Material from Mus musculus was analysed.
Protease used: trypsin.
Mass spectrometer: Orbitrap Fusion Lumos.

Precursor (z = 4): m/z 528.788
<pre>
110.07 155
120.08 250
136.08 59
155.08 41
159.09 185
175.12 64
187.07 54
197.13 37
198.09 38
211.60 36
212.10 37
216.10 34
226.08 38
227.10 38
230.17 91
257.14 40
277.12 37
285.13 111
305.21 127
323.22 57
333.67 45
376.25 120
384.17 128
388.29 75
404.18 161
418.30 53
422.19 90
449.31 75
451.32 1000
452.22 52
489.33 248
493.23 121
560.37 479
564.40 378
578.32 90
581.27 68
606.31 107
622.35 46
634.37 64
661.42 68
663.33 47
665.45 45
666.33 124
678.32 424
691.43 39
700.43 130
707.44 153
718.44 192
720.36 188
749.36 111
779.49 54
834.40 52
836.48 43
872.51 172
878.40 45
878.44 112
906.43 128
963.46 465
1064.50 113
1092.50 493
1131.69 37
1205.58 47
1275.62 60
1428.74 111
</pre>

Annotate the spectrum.
imm. H 110.07, imm. F 120.08, imm. W 159.09, internal-GE 187.07, internal-NT-H2O 198.09, b3^2 211.60, internal-NT 216.10, a2 257.14, b2 285.13, tag ion 305.21, b3-H2O 404.18, b3 422.19, y1 451.32, b4 493.23, y2 564.40, a5 578.32, b5 606.31, b6 663.33, y3 665.45, b7 720.36, y4 779.49, a8 878.44, b8 906.43, b9 963.46, a10 1064.50, b10 1092.50, b11 1205.58

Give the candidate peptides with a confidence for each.
* HFHALGGWGELQNTIK[TMTpro] (99%)

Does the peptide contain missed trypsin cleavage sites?
No missed cleavages.

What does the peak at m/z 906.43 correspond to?
Identity of m/z 906.43: b8 - the first 8 residues (HFHALGGW), charge 1+.